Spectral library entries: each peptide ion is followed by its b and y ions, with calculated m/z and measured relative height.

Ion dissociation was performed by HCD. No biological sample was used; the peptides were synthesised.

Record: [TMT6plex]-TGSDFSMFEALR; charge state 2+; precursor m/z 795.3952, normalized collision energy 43
<peaks>
175.1190;100 y1
288.2030;11 y2
331.2179;19 b1
359.2401;46 y3
388.2393;8 b2
475.2714;8 b3
488.2827;7 y4
590.2983;60 b4
635.3511;6 y5
737.3668;18 b5
766.3916;5 y6
824.3987;41 b6
853.4236;5 y7
955.4393;20 b7
1000.4921;25 y8
1102.5077;6 b8
1115.5190;2 y9
1202.5510;2 y10
1231.5503;5 b9
1259.5725;4 y11
1302.5874;1 b10
</peaks>

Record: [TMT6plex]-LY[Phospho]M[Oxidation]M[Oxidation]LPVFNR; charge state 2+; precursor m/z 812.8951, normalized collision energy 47
<peaks>
175.1190;100 y1
289.1619;24 y2
343.2543;100 b1
436.2303;27 y3
535.2987;8 y4
586.2839;55 b2
632.3515;70 y5
733.3193;9 b3
745.4355;21 y6
</peaks>

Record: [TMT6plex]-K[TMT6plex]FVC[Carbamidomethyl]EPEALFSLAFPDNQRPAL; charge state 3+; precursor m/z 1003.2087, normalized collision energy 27
<peaks>
300.1918;7 y3
417.2861;2 b3++
455.7407;11 y8++
497.3014;2 b4++
529.2749;11 y9++
561.8228;24 b5++
610.3491;4 b6++
674.8704;20 b7++
698.3944;13 y6
710.3890;56 b8++
766.9310;91 b9++
813.4213;4 y7
840.4652;62 b10++
883.9812;56 b11++
910.4741;100 y8
940.5233;31 b12++
943.4940;2 y17++
976.0418;96 b13++
1049.5760;36 b14++
1057.5425;47 y9
1122.6382;7 b5
1128.5796;38 y10
1241.6637;9 y11
1328.6957;13 y12
1475.7642;7 y13
</peaks>

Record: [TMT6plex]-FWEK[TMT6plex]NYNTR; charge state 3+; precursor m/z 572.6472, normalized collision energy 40
<peaks>
175.1190;100 y1
276.1666;12 y2
377.2386;54 b1
390.2096;11 y3
512.7905;25 y6++
525.3129;39 b4++
553.2729;17 y4
577.3118;14 y7++
582.3343;56 b5++
663.8660;20 b6++
667.3158;15 y5
670.3514;34 y8++
692.3605;35 b3
720.8875;29 b7++
771.4113;33 b8++
1024.5737;7 y6
</peaks>

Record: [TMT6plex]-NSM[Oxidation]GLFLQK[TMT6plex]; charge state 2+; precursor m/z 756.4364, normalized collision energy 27
<peaks>
344.2131;73 b1
376.2757;100 y1
431.2452;40 b2
504.3343;58 y2
578.2806;21 b3
617.4184;44 y3
635.3020;8 b4
764.4868;59 y4
877.5709;8 y5
895.4545;23 b6
934.5923;30 y6
1008.5386;18 b7
1081.6277;6 y7
1136.5972;20 b8
1168.6598;15 y8
</peaks>

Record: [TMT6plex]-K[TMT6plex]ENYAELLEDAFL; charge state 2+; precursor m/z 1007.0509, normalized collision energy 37
<peaks>
279.1703;8 y2
587.4281;4 b1
597.3320;100 b6++
653.8740;57 b7++
710.4160;15 b8++
716.4707;2 b2
774.9373;7 b9++
830.5136;3 b3
832.4508;29 b10++
867.9694;2 b11++
993.5770;3 b4
1064.6140;3 b5
1193.6566;7 b6
1306.7407;3 b7
</peaks>

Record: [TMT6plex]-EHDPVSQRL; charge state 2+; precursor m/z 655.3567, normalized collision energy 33
<peaks>
288.2030;1 y2
354.6794;2 b4++
359.2128;13 b1
416.2616;1 y3
496.2717;5 b2
511.7589;2 b7++
589.8094;7 b8++
611.2986;100 b3
699.4148;92 y6
807.4199;4 b5
814.4418;4 y7
951.5007;5 y8
</peaks>

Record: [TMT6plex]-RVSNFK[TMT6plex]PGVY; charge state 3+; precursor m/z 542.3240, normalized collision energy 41
<peaks>
182.0812;46 y1
193.6393;20 b1++
281.1496;24 y2
286.6895;4 b3++
338.1711;5 y3
343.7110;22 b4++
386.2713;32 b1
417.2452;14 b5++
435.2238;49 y4
572.3718;11 b3
595.8741;100 b6++
644.4005;18 b7++
672.9113;42 b8++
686.4147;36 b4
792.4817;17 y5
833.4831;92 b5
</peaks>

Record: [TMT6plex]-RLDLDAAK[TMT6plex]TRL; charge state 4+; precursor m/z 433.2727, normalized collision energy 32
<peaks>
193.6393;5 b1++
307.6948;100 b3++
364.2368;2 b4++
373.7579;5 y4++
389.2507;2 y3
409.2765;10 y5++
421.7503;44 b5++
444.7950;59 y6++
447.9467;29 b8+++
457.2689;10 b6++
481.6292;12 b9+++
492.7874;2 b7++
502.3085;51 y7++
558.8505;41 y8++
616.3640;5 y9++
</peaks>

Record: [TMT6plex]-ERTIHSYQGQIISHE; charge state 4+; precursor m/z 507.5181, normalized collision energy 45
<peaks>
148.0604;5 y1
258.1606;5 b2++
285.1194;94 y2
289.5064;15 b5+++
308.6844;14 b3++
318.5171;9 b6+++
359.2128;8 b1
365.2265;17 b4++
372.1514;70 y3
433.7559;100 b5++
434.5648;5 b9+++
477.2719;95 b6++
485.2354;31 y4
515.3139;3 b2
558.8036;39 b7++
598.3195;12 y5
616.3616;5 b3
622.8329;22 b8++
651.3436;19 b9++
715.3729;7 b10++
729.4457;9 b4
783.3995;4 y7
866.5046;5 b5
</peaks>

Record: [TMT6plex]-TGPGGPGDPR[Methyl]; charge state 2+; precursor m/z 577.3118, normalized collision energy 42
<peaks>
189.1346;21 y1
286.1874;100 y2
331.2179;6 b1
388.2393;6 b2
542.3136;3 b4
599.3350;5 b5
753.4092;2 b7
868.4362;17 b8
</peaks>